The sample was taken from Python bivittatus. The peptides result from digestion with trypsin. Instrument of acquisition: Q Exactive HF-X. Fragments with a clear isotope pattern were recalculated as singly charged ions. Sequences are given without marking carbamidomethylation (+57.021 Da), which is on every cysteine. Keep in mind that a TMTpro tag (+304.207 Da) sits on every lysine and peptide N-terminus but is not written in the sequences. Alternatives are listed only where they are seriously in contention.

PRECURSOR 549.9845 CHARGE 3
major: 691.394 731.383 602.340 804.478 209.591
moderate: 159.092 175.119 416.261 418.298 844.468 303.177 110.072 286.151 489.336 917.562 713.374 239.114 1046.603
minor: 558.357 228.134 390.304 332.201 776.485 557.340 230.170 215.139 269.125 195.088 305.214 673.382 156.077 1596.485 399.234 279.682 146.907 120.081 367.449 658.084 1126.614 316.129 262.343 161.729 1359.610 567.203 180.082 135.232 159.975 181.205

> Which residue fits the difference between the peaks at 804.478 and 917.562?
Gap 113.084: leucine or isoleucine (L/I), residue mass 113.084.

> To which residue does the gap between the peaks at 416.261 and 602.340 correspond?
Observed 186.079, residue mass 186.079, matched to tryptophan (W).

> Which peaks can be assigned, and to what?
| m/z | ion |
|---|---|
| 159.092 | imm W |
| 175.119 | y(1) |
| 286.151 | y(2)-NH3 |
| 303.177 | y(2) |
| 305.214 | cleaved tag |
| 316.129 | int EW |
| 390.304 | a(1) |
| 399.234 | y(3)-NH3 |
| 416.261 | y(3) |
| 418.298 | b(1) |
| 489.336 | b(2) |
| 558.357 | b(3)-H2O |
| 602.340 | y(4) |
| 673.382 | b(4)-H2O |
| 691.394 | b(4) |
| 713.374 | y(5)-H2O |
| 731.383 | y(5) |
| 776.485 | a(5) |
| 804.478 | b(5) |
| 844.468 | y(6) |
| 917.562 | b(6) |
| 1046.603 | b(7) |

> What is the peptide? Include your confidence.
LASDLLEWIQR
Estimated probability: 99%

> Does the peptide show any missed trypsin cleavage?
The peptide contains none.

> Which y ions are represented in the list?
y1, y2, y3, y4, y5 and y6.

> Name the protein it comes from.
Alpha-actinin-4 (ACTN4, A0A9F5IVS1), residues 217 to 227.